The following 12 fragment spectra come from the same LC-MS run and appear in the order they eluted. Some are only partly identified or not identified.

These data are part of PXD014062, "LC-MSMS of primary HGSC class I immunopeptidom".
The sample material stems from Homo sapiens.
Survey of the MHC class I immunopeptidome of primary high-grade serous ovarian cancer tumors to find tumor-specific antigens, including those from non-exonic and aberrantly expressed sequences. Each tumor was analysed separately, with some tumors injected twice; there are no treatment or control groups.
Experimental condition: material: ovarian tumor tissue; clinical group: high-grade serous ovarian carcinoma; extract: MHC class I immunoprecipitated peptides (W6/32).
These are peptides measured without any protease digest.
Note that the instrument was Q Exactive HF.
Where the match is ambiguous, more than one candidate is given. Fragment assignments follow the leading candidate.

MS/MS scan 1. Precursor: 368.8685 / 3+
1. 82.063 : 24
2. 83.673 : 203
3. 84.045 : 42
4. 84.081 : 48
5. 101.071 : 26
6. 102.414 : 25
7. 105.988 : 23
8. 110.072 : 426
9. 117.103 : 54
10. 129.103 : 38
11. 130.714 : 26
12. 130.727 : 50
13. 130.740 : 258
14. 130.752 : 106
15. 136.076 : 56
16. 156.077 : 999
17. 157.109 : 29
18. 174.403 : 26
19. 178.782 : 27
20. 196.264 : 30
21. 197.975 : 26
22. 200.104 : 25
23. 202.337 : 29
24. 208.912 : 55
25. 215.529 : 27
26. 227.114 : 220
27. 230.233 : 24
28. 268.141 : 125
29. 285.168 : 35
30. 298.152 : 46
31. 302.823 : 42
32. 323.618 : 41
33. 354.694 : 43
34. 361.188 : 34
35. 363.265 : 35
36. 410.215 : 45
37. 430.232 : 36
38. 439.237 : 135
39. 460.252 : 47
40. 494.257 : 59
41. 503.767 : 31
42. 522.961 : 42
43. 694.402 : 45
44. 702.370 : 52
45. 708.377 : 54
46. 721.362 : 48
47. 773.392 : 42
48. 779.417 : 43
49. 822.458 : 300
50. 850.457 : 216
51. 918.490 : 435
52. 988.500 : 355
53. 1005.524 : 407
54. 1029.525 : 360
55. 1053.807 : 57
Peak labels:
y1	156.077
y2	227.114
y3	298.152
y8	721.362
y8(2+)	361.188
y9(2+)	439.237
y10	1005.524
y9-H2O(2+)	430.232
y10-NH3	988.500
y10-H2O(2+)	494.257
internal-QR	285.168
immonium Q-NH3	84.045
immonium Q	101.071
immonium H	110.072
Candidate: VQRPPSAAAAH
Assignment confidence: probable
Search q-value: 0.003; Protein match: Cbp/p300-interacting transactivator 4 (CITED4, Q96RK1); Residues whose order the peaks leave open: P4-A8

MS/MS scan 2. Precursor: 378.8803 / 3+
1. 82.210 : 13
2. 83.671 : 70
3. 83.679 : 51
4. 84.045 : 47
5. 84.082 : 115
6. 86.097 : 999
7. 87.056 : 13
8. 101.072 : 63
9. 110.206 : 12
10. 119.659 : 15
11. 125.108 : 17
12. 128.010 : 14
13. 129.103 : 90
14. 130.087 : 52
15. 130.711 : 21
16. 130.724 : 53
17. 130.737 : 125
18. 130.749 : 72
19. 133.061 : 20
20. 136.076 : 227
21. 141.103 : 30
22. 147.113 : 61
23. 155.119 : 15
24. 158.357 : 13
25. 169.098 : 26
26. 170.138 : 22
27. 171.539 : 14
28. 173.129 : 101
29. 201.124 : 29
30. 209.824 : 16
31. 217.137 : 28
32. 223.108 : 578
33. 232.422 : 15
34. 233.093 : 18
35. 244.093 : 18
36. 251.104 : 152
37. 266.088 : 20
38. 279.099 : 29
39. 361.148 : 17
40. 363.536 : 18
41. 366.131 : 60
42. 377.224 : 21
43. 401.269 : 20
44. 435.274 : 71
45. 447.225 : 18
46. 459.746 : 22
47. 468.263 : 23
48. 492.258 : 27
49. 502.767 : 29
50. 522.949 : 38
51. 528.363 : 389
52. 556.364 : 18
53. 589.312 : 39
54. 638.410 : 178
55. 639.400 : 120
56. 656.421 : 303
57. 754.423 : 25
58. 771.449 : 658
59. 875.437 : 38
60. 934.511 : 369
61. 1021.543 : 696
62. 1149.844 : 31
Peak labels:
y1	147.113
y4	528.363
y5	656.421
y6	771.449
y7	934.511
y8	1021.543
b2	201.124
y1-H2O	129.103
y1-NH3	130.087
y5-NH3	639.400
y6-NH3	754.423
y6-H2O(2+)	377.224
y8-NH3(2+)	502.767
a2	173.129
internal-SY-CO	223.108
internal-SY-H2O	233.093
internal-DQ	244.093
internal-SY	251.104
internal-YD	279.099
internal-SYD	366.131
immonium Q-NH3	84.045
immonium K-NH3	84.082
immonium L/I	86.097
immonium Q	101.072
immonium Y	136.076
Candidate: LSYDQPRKK
Assignment confidence: confident
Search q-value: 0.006; Protein match: Elongin-A (ELOA, Q14241); Residues whose order the peaks leave open: P6-K8

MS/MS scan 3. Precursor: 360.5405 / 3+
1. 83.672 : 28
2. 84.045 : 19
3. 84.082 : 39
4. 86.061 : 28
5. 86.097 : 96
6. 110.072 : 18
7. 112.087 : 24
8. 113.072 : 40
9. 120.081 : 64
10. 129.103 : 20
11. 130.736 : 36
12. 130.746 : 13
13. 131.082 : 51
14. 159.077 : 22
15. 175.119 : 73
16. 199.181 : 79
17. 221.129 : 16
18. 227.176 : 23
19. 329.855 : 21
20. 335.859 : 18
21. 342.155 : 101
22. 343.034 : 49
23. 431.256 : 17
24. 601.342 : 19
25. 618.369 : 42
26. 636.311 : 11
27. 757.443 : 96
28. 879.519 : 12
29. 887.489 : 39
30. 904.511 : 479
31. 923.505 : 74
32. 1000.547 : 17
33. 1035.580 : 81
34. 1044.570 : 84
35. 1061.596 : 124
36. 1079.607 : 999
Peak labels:
y1	175.119
y5	618.369
b2	159.077
b6	636.311
y5-NH3	601.342
y6-NH3	757.443
y7-NH3	904.511
b8-H2O	887.489
a2	131.082
p	1079.607
immonium L/I	86.097
immonium R-NH3	112.087
immonium F	120.081
Candidate: GTFRSSIRR
Assignment confidence: probable
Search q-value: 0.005; Protein match: Phospholemman (FXYD1, O00168); Residues whose order the peaks leave open: G1-T2, F3-R4, I7-R8

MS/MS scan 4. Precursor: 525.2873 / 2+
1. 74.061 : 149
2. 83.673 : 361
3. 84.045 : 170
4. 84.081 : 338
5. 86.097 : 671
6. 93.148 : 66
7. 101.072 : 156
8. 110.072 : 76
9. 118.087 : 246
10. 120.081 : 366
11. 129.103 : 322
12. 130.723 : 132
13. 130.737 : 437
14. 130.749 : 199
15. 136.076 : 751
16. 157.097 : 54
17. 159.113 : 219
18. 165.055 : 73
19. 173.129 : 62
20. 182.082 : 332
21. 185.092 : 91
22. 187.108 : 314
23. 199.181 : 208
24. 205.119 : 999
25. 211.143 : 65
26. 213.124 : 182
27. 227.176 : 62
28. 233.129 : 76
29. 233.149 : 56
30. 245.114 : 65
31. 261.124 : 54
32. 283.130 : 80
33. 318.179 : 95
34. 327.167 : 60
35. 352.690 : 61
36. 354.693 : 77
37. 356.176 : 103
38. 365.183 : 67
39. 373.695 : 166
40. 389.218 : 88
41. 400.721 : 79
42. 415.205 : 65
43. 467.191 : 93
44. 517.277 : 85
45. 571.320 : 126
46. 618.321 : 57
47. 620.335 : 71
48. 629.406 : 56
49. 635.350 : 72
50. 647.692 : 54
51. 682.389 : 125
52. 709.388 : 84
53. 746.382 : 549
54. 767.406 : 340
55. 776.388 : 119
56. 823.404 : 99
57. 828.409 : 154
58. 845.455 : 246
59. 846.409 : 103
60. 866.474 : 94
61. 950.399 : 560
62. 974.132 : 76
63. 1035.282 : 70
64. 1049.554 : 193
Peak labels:
y1	118.087
y2	205.119
b2	261.124
b3	389.218
b4	517.277
b5	618.321
b6	746.382
b6(2+)	373.695
b7	845.455
y2-H2O	187.108
b6-NH3(2+)	365.183
a2	233.129
internal-PKQTQV	682.389
immonium T	74.061
immonium Q-NH3	84.045
immonium K-NH3	84.081
immonium Q	101.072
immonium Y	136.076
Candidate: YPKQTQVSV
Assignment confidence: probable
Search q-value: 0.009; Protein match: Gelsolin (GSN, P06396); Residues whose order the peaks leave open: Y1-P2

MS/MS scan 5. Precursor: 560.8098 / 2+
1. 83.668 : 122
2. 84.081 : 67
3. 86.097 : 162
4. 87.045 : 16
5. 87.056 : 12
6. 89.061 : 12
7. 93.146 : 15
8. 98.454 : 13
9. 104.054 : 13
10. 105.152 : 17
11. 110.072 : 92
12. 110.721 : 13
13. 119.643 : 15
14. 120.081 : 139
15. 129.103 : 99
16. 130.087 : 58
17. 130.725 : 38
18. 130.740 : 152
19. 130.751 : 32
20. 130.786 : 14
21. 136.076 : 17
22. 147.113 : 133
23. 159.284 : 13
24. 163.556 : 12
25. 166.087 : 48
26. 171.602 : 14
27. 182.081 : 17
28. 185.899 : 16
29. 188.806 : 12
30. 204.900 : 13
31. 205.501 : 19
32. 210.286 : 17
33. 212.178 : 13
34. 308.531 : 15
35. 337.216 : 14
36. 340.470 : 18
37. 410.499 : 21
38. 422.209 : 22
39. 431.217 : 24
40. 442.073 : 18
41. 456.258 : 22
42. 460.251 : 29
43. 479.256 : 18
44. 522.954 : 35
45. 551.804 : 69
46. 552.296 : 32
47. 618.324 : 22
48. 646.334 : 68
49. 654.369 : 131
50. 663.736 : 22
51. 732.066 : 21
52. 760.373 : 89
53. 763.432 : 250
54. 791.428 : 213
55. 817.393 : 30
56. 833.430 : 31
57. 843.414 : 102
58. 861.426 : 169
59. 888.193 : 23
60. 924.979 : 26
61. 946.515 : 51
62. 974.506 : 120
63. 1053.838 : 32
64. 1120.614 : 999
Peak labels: nothing assigned
Candidate: no peptide assigned

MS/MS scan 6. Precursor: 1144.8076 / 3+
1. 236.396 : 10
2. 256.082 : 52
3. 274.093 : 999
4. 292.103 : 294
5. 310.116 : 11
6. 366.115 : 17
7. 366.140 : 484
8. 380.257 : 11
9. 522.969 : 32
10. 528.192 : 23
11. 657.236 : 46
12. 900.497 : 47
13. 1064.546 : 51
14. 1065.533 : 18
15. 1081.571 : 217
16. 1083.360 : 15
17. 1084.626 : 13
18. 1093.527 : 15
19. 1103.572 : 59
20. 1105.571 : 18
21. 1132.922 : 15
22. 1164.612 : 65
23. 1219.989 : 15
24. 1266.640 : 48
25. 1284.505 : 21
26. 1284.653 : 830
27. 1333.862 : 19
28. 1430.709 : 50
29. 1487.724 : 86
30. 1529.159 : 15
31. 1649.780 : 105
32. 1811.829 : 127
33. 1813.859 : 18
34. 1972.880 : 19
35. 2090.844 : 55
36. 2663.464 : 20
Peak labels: nothing assigned
Candidate: unidentified

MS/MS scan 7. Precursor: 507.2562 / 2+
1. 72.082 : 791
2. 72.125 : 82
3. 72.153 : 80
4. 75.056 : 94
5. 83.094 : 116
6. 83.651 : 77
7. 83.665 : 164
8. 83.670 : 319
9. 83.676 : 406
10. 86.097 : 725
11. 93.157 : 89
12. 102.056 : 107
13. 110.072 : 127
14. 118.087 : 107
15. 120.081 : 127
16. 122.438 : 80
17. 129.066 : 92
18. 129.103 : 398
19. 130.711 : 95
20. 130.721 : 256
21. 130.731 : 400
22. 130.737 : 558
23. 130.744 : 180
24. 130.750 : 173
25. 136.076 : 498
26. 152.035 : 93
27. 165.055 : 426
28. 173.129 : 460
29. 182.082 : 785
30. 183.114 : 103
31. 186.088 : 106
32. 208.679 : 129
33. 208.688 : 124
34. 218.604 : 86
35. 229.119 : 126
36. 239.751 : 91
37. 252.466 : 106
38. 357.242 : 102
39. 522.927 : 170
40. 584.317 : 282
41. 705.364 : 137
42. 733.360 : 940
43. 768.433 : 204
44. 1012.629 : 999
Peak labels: nothing assigned
Candidate: unknown

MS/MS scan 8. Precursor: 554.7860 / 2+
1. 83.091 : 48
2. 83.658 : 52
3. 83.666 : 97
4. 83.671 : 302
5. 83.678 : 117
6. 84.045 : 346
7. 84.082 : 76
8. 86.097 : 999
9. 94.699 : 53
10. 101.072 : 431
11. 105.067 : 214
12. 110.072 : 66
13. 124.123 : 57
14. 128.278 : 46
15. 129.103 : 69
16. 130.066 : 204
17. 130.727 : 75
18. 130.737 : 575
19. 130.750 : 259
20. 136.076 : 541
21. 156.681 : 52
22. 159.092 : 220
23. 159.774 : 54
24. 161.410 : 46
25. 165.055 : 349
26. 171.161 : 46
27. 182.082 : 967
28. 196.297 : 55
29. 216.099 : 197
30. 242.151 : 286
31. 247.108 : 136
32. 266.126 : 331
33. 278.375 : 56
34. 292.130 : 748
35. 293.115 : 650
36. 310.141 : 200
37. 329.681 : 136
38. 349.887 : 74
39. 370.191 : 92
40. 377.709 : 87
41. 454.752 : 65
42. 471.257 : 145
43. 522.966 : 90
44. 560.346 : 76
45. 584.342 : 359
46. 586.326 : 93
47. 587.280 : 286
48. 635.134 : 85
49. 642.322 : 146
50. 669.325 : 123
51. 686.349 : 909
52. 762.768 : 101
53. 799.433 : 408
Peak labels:
y1	182.082
y2	310.141
b2	216.099
b5	587.280
b6	686.349
b7	799.433
y2-H2O	292.130
y2-NH3	293.115
b6-NH3	669.325
internal-LQ	242.151
internal-KENV	471.257
immonium E-H2O	84.045
immonium K-NH3	84.082
immonium L/I	86.097
immonium Q	101.072
immonium Y	136.076
Candidate: SQKENVLQY
Assignment confidence: probable
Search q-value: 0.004; Protein match: Proliferation marker protein Ki-67 (MKI67, P46013); Residues whose order the peaks leave open: S1-Q2, K3-N5

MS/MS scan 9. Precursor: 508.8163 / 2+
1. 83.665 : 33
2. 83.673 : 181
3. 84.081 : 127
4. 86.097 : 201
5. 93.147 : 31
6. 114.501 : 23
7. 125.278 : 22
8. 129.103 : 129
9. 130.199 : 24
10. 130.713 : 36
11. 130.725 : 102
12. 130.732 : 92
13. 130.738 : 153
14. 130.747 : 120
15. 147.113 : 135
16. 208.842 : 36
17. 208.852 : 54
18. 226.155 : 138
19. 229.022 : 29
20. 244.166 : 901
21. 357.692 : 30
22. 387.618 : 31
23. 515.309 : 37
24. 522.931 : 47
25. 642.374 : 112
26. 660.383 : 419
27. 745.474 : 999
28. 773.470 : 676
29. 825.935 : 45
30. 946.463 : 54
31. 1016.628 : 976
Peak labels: nothing assigned
Candidate: no confident match

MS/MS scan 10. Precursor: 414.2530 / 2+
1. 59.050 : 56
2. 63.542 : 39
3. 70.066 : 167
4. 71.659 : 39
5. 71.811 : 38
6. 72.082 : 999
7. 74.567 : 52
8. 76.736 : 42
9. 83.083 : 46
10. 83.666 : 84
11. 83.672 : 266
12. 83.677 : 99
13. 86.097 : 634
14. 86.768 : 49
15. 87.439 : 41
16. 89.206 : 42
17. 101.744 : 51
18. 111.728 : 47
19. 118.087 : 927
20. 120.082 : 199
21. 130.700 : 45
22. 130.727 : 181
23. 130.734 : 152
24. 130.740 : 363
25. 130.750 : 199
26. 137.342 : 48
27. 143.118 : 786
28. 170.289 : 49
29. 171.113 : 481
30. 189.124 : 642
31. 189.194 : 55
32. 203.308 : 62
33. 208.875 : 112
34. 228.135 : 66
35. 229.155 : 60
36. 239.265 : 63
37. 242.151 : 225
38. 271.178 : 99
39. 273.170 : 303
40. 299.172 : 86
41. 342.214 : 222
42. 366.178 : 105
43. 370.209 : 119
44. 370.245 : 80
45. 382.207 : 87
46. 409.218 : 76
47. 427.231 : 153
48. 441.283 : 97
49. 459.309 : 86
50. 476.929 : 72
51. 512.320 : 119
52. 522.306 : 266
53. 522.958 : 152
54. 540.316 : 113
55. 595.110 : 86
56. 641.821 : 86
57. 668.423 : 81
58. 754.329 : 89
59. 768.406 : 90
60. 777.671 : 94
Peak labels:
y1	118.087
y2	189.124
b2	171.113
b3	242.151
b5	370.209
b6	427.231
b7	540.316
b6-H2O	409.218
b7-H2O	522.306
a2	143.118
a5	342.214
a7	512.320
internal-GGI	228.135
internal-AGGI	299.172
immonium V	72.082
immonium L/I	86.097
Candidate: GLAAGGIVAV
Assignment confidence: probable
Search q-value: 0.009; Protein match: Myocardin-related transcription factor B (MRTFB, Q9ULH7); Residues whose order the peaks leave open: G1-L2, A4-G5

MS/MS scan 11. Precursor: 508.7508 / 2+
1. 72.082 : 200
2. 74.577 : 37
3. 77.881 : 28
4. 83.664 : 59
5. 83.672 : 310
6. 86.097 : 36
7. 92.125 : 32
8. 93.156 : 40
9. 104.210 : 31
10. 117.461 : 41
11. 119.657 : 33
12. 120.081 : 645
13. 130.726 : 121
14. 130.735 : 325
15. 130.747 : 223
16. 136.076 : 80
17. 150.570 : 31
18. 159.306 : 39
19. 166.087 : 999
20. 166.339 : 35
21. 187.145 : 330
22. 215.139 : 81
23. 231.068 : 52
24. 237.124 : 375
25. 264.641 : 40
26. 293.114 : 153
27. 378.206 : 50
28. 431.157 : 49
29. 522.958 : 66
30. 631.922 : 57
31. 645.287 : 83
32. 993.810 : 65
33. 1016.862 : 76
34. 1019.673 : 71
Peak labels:
y1	166.087
y2	237.124
b2	215.139
b3	378.206
a2	187.145
internal-YE	293.114
immonium V	72.082
immonium L/I	86.097
immonium F	120.081
immonium Y	136.076
Candidate: TLYESSVAF
Assignment confidence: likely

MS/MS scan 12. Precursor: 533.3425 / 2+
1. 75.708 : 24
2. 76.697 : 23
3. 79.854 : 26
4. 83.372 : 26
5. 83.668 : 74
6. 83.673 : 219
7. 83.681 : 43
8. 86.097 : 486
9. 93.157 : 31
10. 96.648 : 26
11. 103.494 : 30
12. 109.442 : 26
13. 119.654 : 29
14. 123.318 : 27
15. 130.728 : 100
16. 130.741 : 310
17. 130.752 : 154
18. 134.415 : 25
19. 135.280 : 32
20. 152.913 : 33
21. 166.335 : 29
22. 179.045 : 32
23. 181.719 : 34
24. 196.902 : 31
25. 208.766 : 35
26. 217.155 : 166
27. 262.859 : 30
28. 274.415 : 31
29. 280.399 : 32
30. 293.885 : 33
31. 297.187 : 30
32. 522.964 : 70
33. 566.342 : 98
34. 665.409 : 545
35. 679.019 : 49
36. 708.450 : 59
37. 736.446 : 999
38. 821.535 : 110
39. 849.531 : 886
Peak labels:
y2	217.155
b6	566.342
b7	665.409
b8	736.446
b9	849.531
a8	708.450
a9	821.535
immonium L/I	86.097
Candidate: RPAGALVALVV
Assignment confidence: probable
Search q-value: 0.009; Protein match: Peroxisomal leader peptide-processing protease (TYSND1, Q2T9J0); Residues whose order the peaks leave open: R1-L6